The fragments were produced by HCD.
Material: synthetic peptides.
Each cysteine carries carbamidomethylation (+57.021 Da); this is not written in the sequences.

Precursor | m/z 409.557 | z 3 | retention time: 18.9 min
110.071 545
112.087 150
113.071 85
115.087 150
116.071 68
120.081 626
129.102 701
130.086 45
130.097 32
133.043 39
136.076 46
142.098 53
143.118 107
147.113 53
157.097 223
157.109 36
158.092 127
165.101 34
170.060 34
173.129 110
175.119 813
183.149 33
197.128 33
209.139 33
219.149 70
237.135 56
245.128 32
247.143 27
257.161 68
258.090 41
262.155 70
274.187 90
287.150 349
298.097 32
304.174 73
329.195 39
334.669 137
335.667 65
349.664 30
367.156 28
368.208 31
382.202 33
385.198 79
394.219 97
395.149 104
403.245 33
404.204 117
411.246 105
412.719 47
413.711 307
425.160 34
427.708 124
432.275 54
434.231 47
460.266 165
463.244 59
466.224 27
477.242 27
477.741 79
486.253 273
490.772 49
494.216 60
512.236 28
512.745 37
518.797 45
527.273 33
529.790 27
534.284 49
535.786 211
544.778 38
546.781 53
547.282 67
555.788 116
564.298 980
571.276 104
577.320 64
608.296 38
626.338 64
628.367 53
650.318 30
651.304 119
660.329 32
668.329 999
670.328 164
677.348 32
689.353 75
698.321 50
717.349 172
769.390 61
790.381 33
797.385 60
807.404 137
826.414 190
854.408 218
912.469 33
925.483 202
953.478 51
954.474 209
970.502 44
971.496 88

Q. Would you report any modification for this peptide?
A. No, none.

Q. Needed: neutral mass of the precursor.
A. With 1.00728 as the proton mass, (m/z − 1.00728) × 3 = 1225.649 Da.

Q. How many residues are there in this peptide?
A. A total of 10 residues.

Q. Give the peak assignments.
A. y1 (175.119), y2 (274.187), y3 (411.246), y4 (571.276), y5 (668.329), y5²⁺ (334.669), y6²⁺ (412.719), y7 (971.496), y7²⁺ (486.253), y8²⁺ (535.786), y9²⁺ (564.298), b2 (157.097), b8 (953.478), b8²⁺ (477.242), y1-H2O (157.109), y1-NH3 (158.092), y2-NH3 (257.161), y3-NH3 (394.219), y5-NH3 (651.304), y6-NH3 (807.404), y6-NH3²⁺ (404.204), y7-NH3 (954.474), y7-NH3²⁺ (477.741), y8-NH3²⁺ (527.273), y9-NH3²⁺ (555.788), a2 (129.102), a8 (925.483), int HV-CO (209.139), int VF-CO (219.149), int HV (237.135), int VF (247.143), int PC (258.090), int CH (298.097), int PCH (395.149), int VFR (403.245), int GVFR (460.266), int PCHV (494.216), imm H (110.071), imm R-NH3 (112.087), imm F (120.081), imm C(cam) (133.043)

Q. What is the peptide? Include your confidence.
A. {"VGVFRPCHVR": 0.99}

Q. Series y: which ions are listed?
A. y1, y2, y3, y4, y5, y6, y7, y8 and y9.

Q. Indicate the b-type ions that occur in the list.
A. b2 and b8.

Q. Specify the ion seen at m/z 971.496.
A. The ion observed at m/z 971.496 is y7. It represents the last 7 residues (FRPCHVR), charge 1+.

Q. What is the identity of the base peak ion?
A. Ion y5 is the peak at m/z 668.329: the last 5 residues (PCHVR), charge 1+.